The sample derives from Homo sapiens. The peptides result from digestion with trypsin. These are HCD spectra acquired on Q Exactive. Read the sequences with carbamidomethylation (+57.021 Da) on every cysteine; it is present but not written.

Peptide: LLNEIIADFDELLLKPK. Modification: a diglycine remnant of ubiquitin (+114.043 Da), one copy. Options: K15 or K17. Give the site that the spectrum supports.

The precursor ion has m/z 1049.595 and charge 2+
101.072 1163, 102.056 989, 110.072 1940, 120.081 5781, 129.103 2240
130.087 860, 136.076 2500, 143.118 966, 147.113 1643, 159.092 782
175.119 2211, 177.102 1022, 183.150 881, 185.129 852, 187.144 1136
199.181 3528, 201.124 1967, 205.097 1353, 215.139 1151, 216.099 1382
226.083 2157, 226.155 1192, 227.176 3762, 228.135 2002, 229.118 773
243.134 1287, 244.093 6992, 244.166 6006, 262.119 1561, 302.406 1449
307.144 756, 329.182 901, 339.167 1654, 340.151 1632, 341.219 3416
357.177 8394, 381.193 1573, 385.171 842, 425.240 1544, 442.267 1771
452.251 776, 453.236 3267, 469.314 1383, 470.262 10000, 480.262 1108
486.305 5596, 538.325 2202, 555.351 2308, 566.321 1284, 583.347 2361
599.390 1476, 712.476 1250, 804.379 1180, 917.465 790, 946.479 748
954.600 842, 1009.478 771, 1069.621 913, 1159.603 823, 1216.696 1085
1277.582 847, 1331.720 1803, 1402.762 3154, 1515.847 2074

The modification is located at K15, i.e. LLNEIIADFDELLLK[GG]PK. y1+ at 147.113 and y2+ at 244.166: consistent with K15, not with K17.

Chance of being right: 0.99
Ion assignments:
mz,ion
102.056,Imm-E
120.081,Imm-F
129.103,y1-H2O+
130.087,y1-NH3+
147.113,y1+
185.129,internal IA
199.181,a2+
215.139,internal EI-CO
216.099,internal NE-CO
226.083,internal NE-H2O
226.155,y2-H2O+
227.176,b2+
228.135,internal LN
243.134,internal EI
244.093,internal NE
244.166,y2+
339.167,internal LNE-H2O
341.219,b3+
357.177,internal LNE
442.267,a4+
452.251,b4-H2O+
453.236,b4-NH3+
469.314,internal LLK[GG]
470.262,b4+
486.305,y3+
555.351,a5+
566.321,b5-NH3+
583.347,b5+
599.390,y4+
712.476,y5+
954.600,y7+
1069.621,y8+
1216.696,y9+
1331.720,y10+
1402.762,y11+
1515.847,y12+